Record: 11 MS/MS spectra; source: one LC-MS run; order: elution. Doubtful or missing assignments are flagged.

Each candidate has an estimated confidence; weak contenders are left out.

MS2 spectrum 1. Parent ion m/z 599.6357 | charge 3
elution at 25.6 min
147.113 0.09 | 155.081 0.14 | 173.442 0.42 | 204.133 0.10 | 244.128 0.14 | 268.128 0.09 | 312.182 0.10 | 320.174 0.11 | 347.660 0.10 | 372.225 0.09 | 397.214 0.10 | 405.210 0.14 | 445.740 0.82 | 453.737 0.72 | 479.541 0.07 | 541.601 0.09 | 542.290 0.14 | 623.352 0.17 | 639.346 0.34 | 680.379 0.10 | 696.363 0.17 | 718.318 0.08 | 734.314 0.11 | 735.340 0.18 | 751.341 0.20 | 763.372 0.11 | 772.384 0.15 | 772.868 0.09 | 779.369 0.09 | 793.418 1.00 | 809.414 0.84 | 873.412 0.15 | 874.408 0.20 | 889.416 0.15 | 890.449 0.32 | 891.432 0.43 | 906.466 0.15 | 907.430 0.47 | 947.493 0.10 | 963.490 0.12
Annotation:
147.113 → y_1 +K
204.133 → y_2 +G
372.225 → y_4 +PA
542.290 → y_6 +P(ox)G
639.346 → y_7 +P
320.174 → y_7^2
696.363 → y_8 +G
809.414 → y_9 +P(ox)
405.210 → y_9^2
906.466 → y_10 +P
453.737 → y_10^2
963.490 → y_11 +G
772.384 → y_18^2
763.372 → b_9
891.432 → b_11 +AG
873.412 → b_11-H2O
874.408 → b_11-NH3
155.081 → int(GP)
268.128 → int(GPP(ox))
Proposed peptide: VGPPGPSGNAGPP(ox)GPP(ox)GPAGK (confidence 0.70)

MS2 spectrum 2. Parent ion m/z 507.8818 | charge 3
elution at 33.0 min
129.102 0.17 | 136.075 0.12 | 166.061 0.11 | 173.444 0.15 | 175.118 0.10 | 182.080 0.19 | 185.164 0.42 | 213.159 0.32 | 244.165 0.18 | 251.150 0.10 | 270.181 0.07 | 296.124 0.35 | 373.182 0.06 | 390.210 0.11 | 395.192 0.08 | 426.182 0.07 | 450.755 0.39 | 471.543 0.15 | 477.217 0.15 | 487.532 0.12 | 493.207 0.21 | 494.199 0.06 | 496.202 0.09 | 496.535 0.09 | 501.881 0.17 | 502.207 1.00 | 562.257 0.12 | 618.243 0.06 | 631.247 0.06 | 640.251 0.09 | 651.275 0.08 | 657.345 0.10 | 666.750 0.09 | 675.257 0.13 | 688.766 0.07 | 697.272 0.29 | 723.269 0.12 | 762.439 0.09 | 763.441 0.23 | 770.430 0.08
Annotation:
175.118 → y_1 +R
390.210 → y_3 +NT
562.257 → y_5 +GD
723.269 → y_6 +C(cm)
640.251 → y_10^2
697.272 → y_11^2 +N
373.182 → y_3-NH3
631.247 → y_10-H2O^2
501.881 → prec-H2O^3
502.207 → prec-NH3^3
136.075 → immonium Y
Proposed peptide: KNYELLC(cm)GDNTR + a calcium ion in place of two protons (+37.947 Da) (site open) (confidence 0.90)
Taxon: Bos taurus

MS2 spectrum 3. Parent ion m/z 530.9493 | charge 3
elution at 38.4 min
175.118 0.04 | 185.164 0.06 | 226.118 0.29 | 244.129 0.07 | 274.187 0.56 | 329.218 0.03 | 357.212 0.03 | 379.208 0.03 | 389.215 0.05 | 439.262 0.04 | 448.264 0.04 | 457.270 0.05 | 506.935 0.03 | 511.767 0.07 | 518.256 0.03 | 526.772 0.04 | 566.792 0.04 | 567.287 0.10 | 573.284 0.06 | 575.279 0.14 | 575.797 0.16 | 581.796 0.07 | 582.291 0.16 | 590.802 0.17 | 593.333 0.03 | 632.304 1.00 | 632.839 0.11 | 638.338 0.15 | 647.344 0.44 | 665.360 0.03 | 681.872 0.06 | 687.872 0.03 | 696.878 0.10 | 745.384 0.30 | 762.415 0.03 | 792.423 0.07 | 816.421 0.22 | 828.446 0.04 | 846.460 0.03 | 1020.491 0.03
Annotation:
175.118 → y_1 +R
274.187 → y_2 +V
389.215 → y_3 +D
518.256 → y_4 +E
575.279 → y_5 +G
632.304 → y_6 +G
745.384 → y_7 +L
816.421 → y_8 +A
244.129 → b_3 +GSV
357.212 → b_4 +I
846.460 → b_7 +QK(hex)A
665.360 → y_11-H2O^2
226.118 → b_3-H2O
379.208 → b_6-H2O^2
828.446 → b_7-H2O
329.218 → a_4
Proposed peptide: GSVIQK(hex)ALGGEDVR (confidence 0.90)
PTMs: a hexose on K6 | Explained intensity: 58% | Taxon: Bos taurus

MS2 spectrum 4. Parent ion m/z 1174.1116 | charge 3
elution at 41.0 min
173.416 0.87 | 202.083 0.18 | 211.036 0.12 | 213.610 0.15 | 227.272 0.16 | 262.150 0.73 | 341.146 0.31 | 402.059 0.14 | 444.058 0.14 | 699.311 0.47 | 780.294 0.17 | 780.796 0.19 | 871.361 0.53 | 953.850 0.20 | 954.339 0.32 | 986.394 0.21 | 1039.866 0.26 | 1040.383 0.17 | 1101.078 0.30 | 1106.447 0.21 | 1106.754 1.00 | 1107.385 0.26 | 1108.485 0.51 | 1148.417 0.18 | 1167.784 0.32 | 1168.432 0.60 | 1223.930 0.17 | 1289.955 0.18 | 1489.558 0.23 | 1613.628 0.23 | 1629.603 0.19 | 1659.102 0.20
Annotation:
262.150 → y_2 +SR
699.311 → y_6
871.361 → y_8 +GD
986.394 → y_9 +D
780.294 → y_14^2
953.850 → y_17^2 +AC(cm)D
1039.866 → y_19^2 +GD
1659.102 → y_30^2
202.083 → b_2 +SN
1167.784 → prec-NH3^3
341.146 → int(PDQ)
780.796 → y_14^2 isotope
Proposed peptide: SNPDQADVDHDFVGDAC(cm)DSDQDQDGDGHQDSR as its M+2 isotope (confidence 0.85)
PTMs: carboxymethylation on C17 | Explained intensity: 38% | Taxon: Homo sapiens

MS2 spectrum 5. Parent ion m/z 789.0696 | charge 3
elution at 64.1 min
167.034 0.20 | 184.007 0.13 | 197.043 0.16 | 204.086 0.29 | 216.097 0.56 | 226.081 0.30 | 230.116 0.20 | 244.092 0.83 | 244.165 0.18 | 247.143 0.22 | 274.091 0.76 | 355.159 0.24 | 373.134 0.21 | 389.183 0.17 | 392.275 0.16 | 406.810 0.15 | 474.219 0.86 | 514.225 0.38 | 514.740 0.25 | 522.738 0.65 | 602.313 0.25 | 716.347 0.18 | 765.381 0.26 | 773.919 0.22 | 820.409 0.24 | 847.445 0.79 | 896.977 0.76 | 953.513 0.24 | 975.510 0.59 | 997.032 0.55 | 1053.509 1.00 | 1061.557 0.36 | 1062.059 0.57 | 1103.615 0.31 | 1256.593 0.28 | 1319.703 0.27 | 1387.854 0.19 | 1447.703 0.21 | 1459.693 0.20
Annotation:
474.219 → y_4
602.313 → y_5 +K
765.381 → y_6 +Y
975.510 → y_8 +PI
1103.615 → y_9 +K
1319.703 → y_11 +TD
773.919 → y_13^2 +VQ
847.445 → y_14^2 +F
896.977 → y_15^2 +V
953.513 → y_16^2 +L
997.032 → y_17^2 +S
1061.557 → y_18^2 +E
244.092 → b_2 +NE
373.134 → b_3 +E
230.116 → y_2-H2O
226.081 → b_2-H2O
216.097 → a_2
247.143 → int(VF)
355.159 → int(PEQ)
1062.059 → y_18^2 isotope
Proposed peptide: NEESLVFVQTDKPIYKPEQT (confidence 0.99)
PTMs: none | Explained intensity: 60% | Taxon: Bos taurus

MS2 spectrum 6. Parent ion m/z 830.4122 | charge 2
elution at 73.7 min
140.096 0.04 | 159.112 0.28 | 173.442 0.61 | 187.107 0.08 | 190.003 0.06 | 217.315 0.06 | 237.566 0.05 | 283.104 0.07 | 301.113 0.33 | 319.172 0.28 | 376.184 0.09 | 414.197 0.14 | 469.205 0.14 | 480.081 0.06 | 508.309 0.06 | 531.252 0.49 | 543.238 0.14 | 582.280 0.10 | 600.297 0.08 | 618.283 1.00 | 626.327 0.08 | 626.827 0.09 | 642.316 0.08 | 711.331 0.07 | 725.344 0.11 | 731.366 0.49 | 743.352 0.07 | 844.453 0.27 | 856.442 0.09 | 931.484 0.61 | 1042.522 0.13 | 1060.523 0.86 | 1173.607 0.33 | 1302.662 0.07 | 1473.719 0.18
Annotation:
319.172 → y_3 +GSR
531.252 → y_5 +PD
618.283 → y_6 +S
731.366 → y_7 +I
844.453 → y_8 +L
931.484 → y_9 +S
1060.523 → y_10 +E
1173.607 → y_11 +I
1473.719 → y_14 +N(deam)GQ
187.107 → b_2 +SV
600.297 → b_6
469.205 → b_5-H2O
582.280 → b_6-H2O
711.331 → b_7-H2O
159.112 → a_2
301.113 → int(N(deam)GQ)
414.197 → int(N(deam)GQI)
Proposed peptide: SVN(deam)GQIESLISPDGSR (confidence 0.90); else SVNGQ(deam)IESLISPDGSR (confidence 0.05)
PTMs: deamidation on N3 | Explained intensity: 75% | Taxon: Homo sapiens

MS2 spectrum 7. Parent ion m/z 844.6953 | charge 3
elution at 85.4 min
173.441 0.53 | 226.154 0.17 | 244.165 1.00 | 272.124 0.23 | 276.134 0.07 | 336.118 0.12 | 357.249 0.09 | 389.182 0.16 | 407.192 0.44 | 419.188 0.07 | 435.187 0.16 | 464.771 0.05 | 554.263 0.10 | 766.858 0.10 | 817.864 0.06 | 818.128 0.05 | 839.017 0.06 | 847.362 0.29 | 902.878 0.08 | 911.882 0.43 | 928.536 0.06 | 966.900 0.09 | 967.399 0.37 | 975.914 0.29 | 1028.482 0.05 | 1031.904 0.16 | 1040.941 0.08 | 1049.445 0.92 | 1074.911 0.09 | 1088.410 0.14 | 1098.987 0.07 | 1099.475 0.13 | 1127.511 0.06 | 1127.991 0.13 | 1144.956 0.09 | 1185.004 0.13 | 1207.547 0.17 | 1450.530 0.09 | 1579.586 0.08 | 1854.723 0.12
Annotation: no ion series assigned
Proposed peptide: unknown

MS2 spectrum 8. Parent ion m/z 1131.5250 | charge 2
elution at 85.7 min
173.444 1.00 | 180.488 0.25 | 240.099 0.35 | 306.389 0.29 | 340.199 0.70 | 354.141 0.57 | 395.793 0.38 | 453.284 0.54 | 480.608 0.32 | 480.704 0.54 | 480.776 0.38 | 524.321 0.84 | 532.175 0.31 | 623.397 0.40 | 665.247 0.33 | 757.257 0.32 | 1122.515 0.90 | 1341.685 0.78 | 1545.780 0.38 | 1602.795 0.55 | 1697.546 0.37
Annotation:
340.199 → y_3 +HAL
453.284 → y_4 +L
524.321 → y_5 +A
623.397 → y_6 +V
1341.685 → y_13
1545.780 → y_15 +GF
1602.795 → y_16 +G
532.175 → b_4
240.099 → b_2-NH3
354.141 → b_3-NH3
757.257 → b_7-NH3
1122.515 → prec-H2O^2
Proposed peptide: QQNC(cm)QGGFSSTQDTVVALHAL (confidence 0.90)
PTMs: carboxymethylation on C4 | Explained intensity: 63% | Taxon: Bos taurus

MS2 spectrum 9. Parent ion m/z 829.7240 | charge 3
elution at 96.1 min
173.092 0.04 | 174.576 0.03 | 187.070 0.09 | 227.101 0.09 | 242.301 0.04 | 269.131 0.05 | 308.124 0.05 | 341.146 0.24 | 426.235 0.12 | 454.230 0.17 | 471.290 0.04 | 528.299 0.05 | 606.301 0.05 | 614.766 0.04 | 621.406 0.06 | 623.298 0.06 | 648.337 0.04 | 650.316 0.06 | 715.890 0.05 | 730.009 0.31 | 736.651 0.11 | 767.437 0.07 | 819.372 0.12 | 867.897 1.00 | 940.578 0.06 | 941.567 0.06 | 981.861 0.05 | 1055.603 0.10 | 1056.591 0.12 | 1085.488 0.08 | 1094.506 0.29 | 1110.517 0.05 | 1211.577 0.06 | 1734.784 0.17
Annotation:
308.124 → y_2 +C(cm)K
650.316 → y_5 +KDV
819.372 → y_14^2
1734.784 → y_15 +P
867.897 → y_15^2
1094.506 → y_19^2
730.009 → y_19^3
187.070 → b_2 +DA
227.101 → int(PE)
341.146 → int(PEN)
454.230 → int(IPEN)
623.298 → int(PPLT(fo)AD)
648.337 → int(PENLPP)
Proposed peptide: DAIPENLPPLT(fo)ADFAEDKDVC(cm)K (confidence 0.35)

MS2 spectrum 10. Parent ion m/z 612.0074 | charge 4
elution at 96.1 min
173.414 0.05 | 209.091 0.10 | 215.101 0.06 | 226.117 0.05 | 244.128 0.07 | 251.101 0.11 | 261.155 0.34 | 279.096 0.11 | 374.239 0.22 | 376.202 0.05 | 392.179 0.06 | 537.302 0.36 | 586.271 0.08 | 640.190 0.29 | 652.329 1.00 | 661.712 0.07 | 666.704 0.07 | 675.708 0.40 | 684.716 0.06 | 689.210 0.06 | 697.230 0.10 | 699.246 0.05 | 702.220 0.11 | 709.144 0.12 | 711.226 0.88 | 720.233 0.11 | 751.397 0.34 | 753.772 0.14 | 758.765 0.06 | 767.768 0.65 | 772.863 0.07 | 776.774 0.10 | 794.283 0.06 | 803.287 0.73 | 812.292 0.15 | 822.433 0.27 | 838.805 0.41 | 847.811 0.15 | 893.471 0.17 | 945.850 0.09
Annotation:
261.155 → y_2 +NK
374.239 → y_3 +I
537.302 → y_4 +Y
652.329 → y_5 +D
751.397 → y_6 +V
376.202 → y_6^2
822.433 → y_7 +A
893.471 → y_8 +A
772.863 → y_14^2
689.210 → b_6
244.128 → y_2-NH3
209.091 → b_2-H2O
392.179 → int(DYI)
Proposed peptide: EPAC(cm)DDPDTEQAALAAVDYINK plus a calcium ion in place of two protons (+37.947 Da), site not determined (confidence 0.40)

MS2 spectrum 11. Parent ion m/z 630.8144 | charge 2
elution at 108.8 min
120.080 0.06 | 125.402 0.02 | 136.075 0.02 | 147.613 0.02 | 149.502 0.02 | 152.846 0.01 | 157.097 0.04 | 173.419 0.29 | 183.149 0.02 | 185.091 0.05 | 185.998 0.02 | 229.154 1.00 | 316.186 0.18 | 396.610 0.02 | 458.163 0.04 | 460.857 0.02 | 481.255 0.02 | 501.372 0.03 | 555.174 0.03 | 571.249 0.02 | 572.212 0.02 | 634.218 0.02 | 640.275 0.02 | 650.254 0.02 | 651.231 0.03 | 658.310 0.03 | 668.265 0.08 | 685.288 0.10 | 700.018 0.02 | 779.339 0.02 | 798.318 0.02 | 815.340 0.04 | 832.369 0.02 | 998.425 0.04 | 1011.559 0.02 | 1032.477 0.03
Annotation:
229.154 → y_2 +PL
316.186 → y_3 +S
458.163 → b_4
572.212 → b_5 +N
685.288 → b_6 +I
832.369 → b_7 +F
1032.477 → b_9 +LS
555.174 → b_5-NH3
668.265 → b_6-NH3
815.340 → b_7-NH3
157.097 → int(SP-CO)
185.091 → int(SP)
120.080 → immonium F
Proposed peptide: NNNDNIFLSPL (confidence 0.99)
PTMs: none | Explained intensity: 69% | Taxon: Bos taurus

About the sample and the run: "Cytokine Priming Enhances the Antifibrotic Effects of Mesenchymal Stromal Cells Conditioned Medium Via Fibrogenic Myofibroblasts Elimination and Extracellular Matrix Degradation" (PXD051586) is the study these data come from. Sampled organism(s): Homo sapiens. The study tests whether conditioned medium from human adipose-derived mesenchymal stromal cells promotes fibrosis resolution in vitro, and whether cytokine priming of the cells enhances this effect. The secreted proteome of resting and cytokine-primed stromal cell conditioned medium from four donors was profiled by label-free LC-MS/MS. Conditions of this sample: strain: adipose-derived mesenchymal stromal cells; material: conditioned medium; treatment: none (resting); extract: proteins retained on 3 kDa filter. Protein digestion was performed with trypsin. Instrument | Orbitrap Fusion.